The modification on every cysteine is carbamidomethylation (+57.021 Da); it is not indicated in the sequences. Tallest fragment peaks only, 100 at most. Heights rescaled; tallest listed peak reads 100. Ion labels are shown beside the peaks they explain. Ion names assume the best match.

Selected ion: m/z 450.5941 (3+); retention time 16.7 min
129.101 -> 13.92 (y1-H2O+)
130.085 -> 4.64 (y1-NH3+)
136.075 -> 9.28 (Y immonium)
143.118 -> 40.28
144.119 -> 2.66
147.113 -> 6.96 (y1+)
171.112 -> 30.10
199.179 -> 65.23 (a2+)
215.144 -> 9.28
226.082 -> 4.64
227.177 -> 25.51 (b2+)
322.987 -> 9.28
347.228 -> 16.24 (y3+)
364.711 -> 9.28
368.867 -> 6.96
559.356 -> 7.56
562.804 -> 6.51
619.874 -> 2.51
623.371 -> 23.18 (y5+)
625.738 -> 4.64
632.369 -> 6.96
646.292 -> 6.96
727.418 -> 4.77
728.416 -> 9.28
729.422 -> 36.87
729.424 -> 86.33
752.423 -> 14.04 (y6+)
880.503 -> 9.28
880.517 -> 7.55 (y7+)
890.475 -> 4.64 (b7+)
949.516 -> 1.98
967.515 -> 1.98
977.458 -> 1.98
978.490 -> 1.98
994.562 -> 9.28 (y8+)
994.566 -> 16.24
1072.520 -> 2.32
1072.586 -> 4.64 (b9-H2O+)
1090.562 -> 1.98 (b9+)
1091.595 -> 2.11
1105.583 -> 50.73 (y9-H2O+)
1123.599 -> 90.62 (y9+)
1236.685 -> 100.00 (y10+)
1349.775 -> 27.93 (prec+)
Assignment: ILENKEYLSLK
How sure: firm, 99%
Mods: none; Precursor error: +0.2 ppm; Intensity explained: 60%; Neutral mass: 1348.760 Da; Residues whose order the peaks leave open: none

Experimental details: Conditions of this sample: organism: Schwanniomyces etchellsii; strain: CECT 11406; material: yeast cells. Protein cleavage by trypsin. The measurements were made on TripleTOF 6600+.